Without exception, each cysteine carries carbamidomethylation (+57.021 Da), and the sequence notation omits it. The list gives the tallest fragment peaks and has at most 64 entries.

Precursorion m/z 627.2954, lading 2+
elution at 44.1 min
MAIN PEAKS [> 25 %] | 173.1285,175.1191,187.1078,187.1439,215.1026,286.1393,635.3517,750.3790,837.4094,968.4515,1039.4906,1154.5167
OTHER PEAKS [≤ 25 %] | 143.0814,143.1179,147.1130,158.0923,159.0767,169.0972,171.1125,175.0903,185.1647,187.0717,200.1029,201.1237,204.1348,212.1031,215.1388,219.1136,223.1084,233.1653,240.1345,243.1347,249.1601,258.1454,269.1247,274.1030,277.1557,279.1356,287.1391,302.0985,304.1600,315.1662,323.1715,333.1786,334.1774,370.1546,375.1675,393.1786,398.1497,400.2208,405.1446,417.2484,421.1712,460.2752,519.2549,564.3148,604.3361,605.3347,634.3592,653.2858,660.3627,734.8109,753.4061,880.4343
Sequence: VDAMSDAFIER
Confidence: almost certain, 99%
Could also be: -
Modified residues: none | Chemical formula: C53H84N14O19S | Calculated monoisotopic mass: 1252.5758 Da | Precursor mass error: +0.4 ppm | Matched intensity: 65% | Protein: Cys-Gly metallodipeptidase dug1 (MMYC01_205221, A0A175W7S5) | Protein positions: 12-22 | Observed mass: 1252.576 Da
Interpreted peaks:
158.0923,y1-NH3+
159.0767,int. DA-CO
175.1191,y1+
187.0717,int. DA
187.1078,a2+
215.1026,b2+
215.1388,int. IE-CO
219.1136,int. AF
243.1347,int. IE
258.1454,a3+
274.1030,int. SDA
286.1393,b3+
287.1391,y2-NH3+
304.1600,y2+
400.2208,y3-NH3+
405.1446,int. DAMS
417.2484,y3+
421.1712,int. SDAF
564.3148,y4+
635.3517,y5+
750.3790,y6+
837.4094,y7+
968.4515,y8+
1039.4906,y9+
1154.5167,y10+

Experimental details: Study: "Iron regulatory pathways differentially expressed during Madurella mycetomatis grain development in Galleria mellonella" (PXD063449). Derived from Madurella mycetomatis. Sample details: strain: MM55; material: mycelia; treatment: iron limitation; time: 7 days; medium: iron-deplete yeast nitrogen base with glucose and glutamine, pH 6.5; extract: SDS lysate, FASP tryptic digest. Digestion of the proteins employed trypsin. Fragmentation by HCD; spectra measured on Q Exactive.